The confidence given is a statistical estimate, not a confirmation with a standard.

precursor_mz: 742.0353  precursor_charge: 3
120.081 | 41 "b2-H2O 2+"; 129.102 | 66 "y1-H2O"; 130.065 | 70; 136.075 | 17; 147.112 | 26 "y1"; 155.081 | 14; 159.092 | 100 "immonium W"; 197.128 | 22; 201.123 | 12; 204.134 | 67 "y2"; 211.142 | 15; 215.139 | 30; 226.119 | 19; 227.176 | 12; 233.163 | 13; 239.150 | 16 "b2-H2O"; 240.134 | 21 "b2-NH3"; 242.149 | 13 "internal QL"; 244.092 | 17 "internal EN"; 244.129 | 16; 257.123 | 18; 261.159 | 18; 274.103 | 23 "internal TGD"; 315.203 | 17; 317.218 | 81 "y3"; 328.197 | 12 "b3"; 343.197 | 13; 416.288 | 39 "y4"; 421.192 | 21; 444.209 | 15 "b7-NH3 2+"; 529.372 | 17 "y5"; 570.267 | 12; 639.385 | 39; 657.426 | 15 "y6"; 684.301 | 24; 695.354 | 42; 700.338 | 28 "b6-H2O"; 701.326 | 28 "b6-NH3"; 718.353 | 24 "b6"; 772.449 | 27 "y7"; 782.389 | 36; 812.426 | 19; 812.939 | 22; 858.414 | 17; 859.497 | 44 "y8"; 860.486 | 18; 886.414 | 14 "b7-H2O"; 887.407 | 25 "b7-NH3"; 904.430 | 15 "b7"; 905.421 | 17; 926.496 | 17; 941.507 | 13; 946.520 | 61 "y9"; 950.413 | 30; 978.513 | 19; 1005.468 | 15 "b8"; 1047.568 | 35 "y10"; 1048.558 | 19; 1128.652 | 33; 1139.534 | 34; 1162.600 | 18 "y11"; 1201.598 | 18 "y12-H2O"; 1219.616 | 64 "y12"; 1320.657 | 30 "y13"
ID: QKAENFWTGDTSSDQLVLGK [0.99]
PTMs: none
Monoisotopic mass: 2223.0808 Da
Precursor error: +1.5 ppm
Explained intensity: 58%
Bonds covered: 15 of 19
Precursor neutral mass: 2223.084 Da

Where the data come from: The sample: run type: standard. Ion dissociation was performed by HCD. These are synthetic peptides, not a digest.